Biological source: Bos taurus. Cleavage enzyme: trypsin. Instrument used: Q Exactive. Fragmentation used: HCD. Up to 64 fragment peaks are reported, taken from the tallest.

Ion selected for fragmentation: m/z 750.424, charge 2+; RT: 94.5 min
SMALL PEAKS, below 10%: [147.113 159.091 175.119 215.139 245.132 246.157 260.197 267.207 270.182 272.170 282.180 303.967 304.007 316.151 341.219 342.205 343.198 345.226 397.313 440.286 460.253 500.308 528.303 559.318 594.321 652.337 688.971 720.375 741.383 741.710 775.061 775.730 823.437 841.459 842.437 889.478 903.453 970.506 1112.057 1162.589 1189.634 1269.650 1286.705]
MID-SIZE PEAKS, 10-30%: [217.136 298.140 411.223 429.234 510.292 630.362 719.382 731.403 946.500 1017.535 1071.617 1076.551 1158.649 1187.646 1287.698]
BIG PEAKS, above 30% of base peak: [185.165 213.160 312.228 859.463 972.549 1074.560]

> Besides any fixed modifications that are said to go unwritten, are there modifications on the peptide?
Modifications to report: none.

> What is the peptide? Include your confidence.
LVESVIQTAVDRLG
Chance of being right: 99%

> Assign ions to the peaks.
[(185.165, "a2"), (213.160, "b2"), (298.140, "internal VES-H2O"), (316.151, "internal VES"), (341.219, "internal VIQ"), (342.205, "b3"), (343.198, "internal IQT"), (345.226, "y3"), (411.223, "b4-H2O"), (429.234, "b4"), (460.253, "y4"), (500.308, "a5"), (510.292, "b5-H2O"), (528.303, "b5"), (559.318, "y5"), (630.362, "y6"), (731.403, "y7"), (841.459, "y8-H2O"), (842.437, "y8-NH3"), (859.463, "y8"), (972.549, "y9"), (1071.617, "y10"), (1158.649, "y11"), (1287.698, "y12")]

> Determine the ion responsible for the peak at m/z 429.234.
Assignment for m/z 429.234: b4, i.e. the first 4 residues (LVES), charge 1+.

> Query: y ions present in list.
y3, y4, y5, y6, y7, y8, y9, y10, y11 and y12.